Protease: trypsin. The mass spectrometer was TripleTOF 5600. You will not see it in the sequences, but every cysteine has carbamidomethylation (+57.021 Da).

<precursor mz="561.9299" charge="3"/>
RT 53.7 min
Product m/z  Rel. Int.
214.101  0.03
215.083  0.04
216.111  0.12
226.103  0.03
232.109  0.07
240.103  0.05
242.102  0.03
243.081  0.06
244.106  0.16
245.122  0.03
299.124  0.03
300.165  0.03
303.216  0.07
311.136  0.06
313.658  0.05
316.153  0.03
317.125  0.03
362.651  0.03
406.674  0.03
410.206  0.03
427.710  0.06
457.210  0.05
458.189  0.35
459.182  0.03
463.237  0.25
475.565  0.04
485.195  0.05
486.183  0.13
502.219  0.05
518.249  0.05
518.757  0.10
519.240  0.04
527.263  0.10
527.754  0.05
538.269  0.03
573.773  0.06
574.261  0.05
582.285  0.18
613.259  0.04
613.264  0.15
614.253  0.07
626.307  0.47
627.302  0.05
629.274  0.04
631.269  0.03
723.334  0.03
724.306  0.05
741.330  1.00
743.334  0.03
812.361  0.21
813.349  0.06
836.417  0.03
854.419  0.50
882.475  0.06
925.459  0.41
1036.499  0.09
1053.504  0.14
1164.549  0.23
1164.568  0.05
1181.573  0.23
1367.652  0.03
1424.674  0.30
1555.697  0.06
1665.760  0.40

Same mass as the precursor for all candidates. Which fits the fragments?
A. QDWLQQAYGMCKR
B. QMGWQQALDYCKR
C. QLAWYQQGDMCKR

Which one? B, QMGWQQALDYCKR. Matched b and y ions per candidate: 3 for A, 16 for B and 3 for C.

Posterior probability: 0.99
Peak annotations:
y2 +KR: 303.216
y3 +C: 463.237
y4 +Y: 626.307
y4++: 313.658
y5 +D: 741.330
y6 +L: 854.419
y6++: 427.710
y7 +A: 925.459
y8 +Q: 1053.504
y8++: 527.263
y9 +Q: 1181.573
y10 +W: 1367.652
y11 +G: 1424.674
y11+++: 475.565
y12 +M: 1555.697
y12+++: 519.240
b3 +QMG: 317.125
b5 +WQ: 631.269
y5-H2O: 723.334
y5-NH3: 724.306
y5-NH3++: 362.651
y6-H2O: 836.417
y8-NH3: 1036.499
y8-H2O++: 518.249
y8-NH3++: 518.757
y9-NH3: 1164.549
y9-H2O++: 582.285
b2-NH3: 243.081
b4-H2O: 485.195
b4-NH3: 486.183
b5-H2O: 613.259
b7-H2O: 812.361
b7-NH3: 813.349
a2: 232.109
int GW-CO: 216.111
int GW: 244.106